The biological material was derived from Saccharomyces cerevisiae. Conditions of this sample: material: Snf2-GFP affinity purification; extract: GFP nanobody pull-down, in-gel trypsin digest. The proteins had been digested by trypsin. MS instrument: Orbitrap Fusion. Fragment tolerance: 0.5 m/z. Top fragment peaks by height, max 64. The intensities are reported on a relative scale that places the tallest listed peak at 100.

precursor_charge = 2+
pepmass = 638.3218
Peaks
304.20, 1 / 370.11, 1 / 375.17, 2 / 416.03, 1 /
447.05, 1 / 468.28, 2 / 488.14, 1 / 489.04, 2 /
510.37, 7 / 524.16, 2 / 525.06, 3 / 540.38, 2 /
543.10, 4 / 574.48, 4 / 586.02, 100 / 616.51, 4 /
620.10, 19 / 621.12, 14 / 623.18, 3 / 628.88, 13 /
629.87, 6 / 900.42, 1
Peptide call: no confident match
Precursor neutral mass: 1274.629 Da